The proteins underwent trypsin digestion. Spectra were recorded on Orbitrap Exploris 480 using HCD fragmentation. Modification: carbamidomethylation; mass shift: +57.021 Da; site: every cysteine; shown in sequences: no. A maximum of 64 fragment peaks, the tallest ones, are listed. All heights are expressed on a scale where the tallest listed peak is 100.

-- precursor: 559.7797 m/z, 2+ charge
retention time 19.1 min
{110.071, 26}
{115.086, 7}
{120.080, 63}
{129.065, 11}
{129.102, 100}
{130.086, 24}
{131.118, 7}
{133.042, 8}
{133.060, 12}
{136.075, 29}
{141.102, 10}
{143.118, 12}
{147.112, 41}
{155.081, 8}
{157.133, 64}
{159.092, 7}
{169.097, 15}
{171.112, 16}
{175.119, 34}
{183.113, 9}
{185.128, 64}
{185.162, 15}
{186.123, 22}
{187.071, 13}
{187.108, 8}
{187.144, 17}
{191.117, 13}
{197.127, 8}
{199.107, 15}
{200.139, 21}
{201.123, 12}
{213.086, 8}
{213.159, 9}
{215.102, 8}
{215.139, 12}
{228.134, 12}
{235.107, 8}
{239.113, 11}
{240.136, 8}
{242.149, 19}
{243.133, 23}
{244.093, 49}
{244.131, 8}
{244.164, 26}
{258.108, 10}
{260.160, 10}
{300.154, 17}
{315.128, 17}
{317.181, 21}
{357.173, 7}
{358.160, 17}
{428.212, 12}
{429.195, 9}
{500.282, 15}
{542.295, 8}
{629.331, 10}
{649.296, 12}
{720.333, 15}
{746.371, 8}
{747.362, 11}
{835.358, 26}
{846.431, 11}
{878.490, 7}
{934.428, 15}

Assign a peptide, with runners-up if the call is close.
ALVDAGADCVK
Estimated confidence: 99%

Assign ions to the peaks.
129.10: y1-H2O
157.13: a2
185.13: b2
244.09: internal-DAG
147.11: y1
835.36: y8
130.09: y1-NH3
315.13: internal-DAGA
934.43: y9
720.33: y7
649.30: y6
133.04: imm C(cam)